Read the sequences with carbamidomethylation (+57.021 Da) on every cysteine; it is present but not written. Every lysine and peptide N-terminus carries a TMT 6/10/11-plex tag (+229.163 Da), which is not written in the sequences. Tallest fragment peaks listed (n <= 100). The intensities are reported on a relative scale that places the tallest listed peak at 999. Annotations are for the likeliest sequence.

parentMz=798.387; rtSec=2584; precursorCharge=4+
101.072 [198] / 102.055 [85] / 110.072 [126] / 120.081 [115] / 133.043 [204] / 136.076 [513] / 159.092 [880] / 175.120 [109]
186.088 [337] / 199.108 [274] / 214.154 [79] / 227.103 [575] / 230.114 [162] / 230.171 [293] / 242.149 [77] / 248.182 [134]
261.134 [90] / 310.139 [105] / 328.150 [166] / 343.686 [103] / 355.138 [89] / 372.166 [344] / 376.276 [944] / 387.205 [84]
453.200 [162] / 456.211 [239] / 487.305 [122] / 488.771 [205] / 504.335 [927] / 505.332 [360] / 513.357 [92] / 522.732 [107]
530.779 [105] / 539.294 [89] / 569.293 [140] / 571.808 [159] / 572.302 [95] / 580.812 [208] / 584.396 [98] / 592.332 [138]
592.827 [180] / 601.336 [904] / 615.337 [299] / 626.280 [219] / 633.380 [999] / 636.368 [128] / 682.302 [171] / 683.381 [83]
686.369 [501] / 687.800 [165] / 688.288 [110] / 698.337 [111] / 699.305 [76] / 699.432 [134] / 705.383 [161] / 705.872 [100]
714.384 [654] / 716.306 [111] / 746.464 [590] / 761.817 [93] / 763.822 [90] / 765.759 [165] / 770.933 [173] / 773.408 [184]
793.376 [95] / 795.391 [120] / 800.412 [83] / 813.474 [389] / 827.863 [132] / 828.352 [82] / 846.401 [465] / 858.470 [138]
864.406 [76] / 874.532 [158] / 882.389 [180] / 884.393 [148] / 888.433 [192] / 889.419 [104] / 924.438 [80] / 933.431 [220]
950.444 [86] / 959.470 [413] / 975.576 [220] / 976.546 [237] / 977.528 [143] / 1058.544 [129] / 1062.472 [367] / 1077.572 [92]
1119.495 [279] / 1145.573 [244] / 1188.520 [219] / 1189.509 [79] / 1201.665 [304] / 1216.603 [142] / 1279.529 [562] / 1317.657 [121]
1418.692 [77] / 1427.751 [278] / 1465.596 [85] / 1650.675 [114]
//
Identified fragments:
ion	m/z
y1 +K	376.28
y2 +Q	504.34
y3 +E	633.38
y4 +L	746.46
y6 +TQ	975.58
y8 +PE	1201.67
y8²⁺	601.34
y10 +PE	1427.75
y10²⁺	714.38
y11²⁺ +I	770.93
b3 +EQQ	615.34
b4 +A	686.37
b5 +C	846.40
b6 +S	933.43
b7 +E	1062.47
b8 +G	1119.50
b9 +C	1279.53
b10 +W	1465.60
b12 +GQ	1650.68
y2-NH3	487.31
y8-H2O²⁺	592.33
y8-NH3²⁺	592.83
y10-H2O²⁺	705.38
y10-NH3²⁺	705.87
internal GQ	186.09
internal PE-CO	199.11
internal QI-CO	214.15
internal PE	227.10
internal TQ	230.11
internal QI	242.15
internal PET-H2O	310.14
internal PET	328.15
internal WGQ	372.17
internal PEPE	453.20
internal PETQ	456.21
internal PETQL	569.29
internal PEPETQ	682.30
internal PETQLE	698.34
imm Q	101.07
imm E	102.06
imm C(cam)	133.04
imm W	159.09
cleaved tag	230.17
Candidate peptides:
1. EQQACSEGCWGQIPEPETQLEQK: almost certain, 99%
PTMs: only the fixed ones | Theoretical neutral mass: 3189.5113 Da | Explained intensity: 63% | Backbone bonds with an ion: 16 of 22 | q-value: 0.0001 | Taxon: Rattus norvegicus
Likely co-fragmented peptide: VALADNYTTASVADGLQHYR (3+, m/z 798.75): y1 175.12, b3 513.36, b4 584.40, y6 773.41, b6 813.47, y7 888.43, y8 959.47, y9 1058.54, y10 1145.57, y11 1216.60, y12 1317.66

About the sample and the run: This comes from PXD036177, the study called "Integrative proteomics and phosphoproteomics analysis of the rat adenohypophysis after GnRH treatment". organism=Rattus norvegicus. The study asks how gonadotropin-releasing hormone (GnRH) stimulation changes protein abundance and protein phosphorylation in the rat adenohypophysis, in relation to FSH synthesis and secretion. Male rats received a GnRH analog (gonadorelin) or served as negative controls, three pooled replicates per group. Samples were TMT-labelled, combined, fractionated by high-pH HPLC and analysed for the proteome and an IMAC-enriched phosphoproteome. Digested with trypsin. The instrument was Q Exactive HF, and the fragmentation method was HCD.